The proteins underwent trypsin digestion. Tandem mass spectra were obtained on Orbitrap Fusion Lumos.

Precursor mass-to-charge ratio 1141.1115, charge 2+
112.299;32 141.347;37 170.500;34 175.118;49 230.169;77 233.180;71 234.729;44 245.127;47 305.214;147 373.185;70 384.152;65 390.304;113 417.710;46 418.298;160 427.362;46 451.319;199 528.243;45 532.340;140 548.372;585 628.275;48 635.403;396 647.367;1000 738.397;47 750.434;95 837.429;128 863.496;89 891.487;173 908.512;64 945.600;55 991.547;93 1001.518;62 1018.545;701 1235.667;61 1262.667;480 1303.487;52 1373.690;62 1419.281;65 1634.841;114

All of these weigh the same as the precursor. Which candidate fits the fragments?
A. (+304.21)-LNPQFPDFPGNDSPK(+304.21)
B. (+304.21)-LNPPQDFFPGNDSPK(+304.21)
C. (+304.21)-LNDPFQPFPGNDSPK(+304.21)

The answer is C, (+304.21)-LNDPFQPFPGNDSPK(+304.21).

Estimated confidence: near certain, 99%
Ion assignments: {"647.367": "b3", "1018.545": "y7", "548.372": "y2", "1262.667": "y9", "635.403": "y3", "451.319": "y1", "891.487": "b5", "418.298": "b1", "305.214": "intact tag", "532.340": "b2", "1634.841": "y12", "390.304": "a1", "750.434": "y4", "863.496": "a5", "373.185": "int PFQ", "384.152": "int PGND", "1373.690": "y10-NH3", "628.275": "int PFPGND", "245.127": "int PF"}